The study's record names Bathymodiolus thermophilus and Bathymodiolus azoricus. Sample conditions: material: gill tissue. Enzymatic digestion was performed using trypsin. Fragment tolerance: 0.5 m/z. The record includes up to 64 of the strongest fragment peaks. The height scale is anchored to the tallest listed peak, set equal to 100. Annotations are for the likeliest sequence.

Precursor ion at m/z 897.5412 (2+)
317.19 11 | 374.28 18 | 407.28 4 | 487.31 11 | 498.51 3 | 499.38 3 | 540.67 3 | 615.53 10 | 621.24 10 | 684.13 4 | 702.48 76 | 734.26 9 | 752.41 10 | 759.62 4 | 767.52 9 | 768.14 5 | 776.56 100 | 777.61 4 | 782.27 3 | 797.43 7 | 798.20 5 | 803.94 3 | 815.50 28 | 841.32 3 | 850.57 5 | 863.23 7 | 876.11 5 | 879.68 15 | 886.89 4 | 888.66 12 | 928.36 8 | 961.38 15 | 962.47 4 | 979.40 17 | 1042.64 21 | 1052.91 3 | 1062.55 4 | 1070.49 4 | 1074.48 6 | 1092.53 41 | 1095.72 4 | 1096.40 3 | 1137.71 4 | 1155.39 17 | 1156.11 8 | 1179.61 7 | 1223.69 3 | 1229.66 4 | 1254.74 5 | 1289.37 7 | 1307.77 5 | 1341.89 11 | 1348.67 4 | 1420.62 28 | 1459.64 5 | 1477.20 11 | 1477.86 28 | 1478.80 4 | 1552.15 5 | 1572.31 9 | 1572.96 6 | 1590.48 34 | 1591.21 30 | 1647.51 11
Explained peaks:
| m/z | ion |
|---|---|
| 317.19 | y3 +LGK |
| 374.28 | y4 +G |
| 487.31 | y5 +L |
| 615.53 | y6 +Q |
| 702.48 | y7 +S |
| 815.50 | y8 +L |
| 928.36 | y9 +I |
| 1042.64 | y10 +N |
| 1254.74 | y12 +VI |
| 1341.89 | y13 +S |
| 776.56 | y15++ +PL |
| 752.41 | b7 |
| 979.40 | b9 +NI |
| 1092.53 | b10 +L |
| 1179.61 | b11 +S |
| 1307.77 | b12 +Q |
| 1420.62 | b13 +L |
| 1477.86 | b14 +G |
| 1591.21 | b15 +L |
| 797.43 | y8-H2O |
| 1137.71 | y11-H2O |
| 767.52 | y15-H2O++ |
| 621.24 | b6-H2O |
| 734.26 | b7-H2O |
| 961.38 | b9-H2O |
| 1572.96 | b15-H2O |
| 888.66 | p-H2O++ |
| 1478.80 | b14 isotope |
Candidates, best first:
  EIPLSVINILSQLGLGK, probability 0.99
Monoisotopic mass: 1793.0662 Da
Share of listed intensity explained: 71%